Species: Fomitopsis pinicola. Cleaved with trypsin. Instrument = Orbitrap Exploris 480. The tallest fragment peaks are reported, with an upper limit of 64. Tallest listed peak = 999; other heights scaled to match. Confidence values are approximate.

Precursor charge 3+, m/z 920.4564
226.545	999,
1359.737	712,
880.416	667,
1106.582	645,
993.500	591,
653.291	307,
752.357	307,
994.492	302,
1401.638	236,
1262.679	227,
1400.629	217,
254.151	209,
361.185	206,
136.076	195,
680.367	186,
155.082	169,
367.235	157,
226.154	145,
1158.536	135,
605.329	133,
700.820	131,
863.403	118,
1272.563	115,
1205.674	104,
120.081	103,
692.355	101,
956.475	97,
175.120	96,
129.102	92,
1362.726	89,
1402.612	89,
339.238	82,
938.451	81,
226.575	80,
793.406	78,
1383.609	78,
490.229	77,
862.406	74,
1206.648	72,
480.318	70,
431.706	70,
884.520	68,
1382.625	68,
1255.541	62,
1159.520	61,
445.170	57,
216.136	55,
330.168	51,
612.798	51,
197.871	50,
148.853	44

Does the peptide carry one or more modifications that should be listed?
No modification to report.

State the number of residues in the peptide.
Number of residues: 24.

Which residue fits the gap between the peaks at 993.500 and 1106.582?
Subtraction gives 113.082, which matches the residue mass of leucine or isoleucine (L/I) (113.084).

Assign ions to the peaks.
  120.081 immonium F
  136.076 immonium Y
  155.082 int. PG
  175.120 y1
  216.136 b2
  254.151 int. PGV
  330.168 int. SEI
  361.185 y3
  367.235 int. PGVL
  431.706 y7-H2O++
  445.170 int. SDNQ
  480.318 int. PGVLI
  490.229 y4
  605.329 b5
  653.291 y5
  680.367 y12++
  692.355 b6
  700.820 b12++
  752.357 y6
  793.406 b7
  862.406 y7-H2O
  863.403 y7-NH3
  880.416 y7
  938.451 b8-H2O
  956.475 b8
  993.500 y8
  1106.582 y9
  1158.536 b10
  1205.674 y10
  1255.541 b11-NH3
  1262.679 y11
  1272.563 b11
  1359.737 y12
  1382.625 b12-H2O
  1383.609 b12-NH3
  1400.629 b12
  1401.638 b12 iso1

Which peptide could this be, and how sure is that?
#1 KSEIFSTYSDNQPGVLIQVYEGER | 99%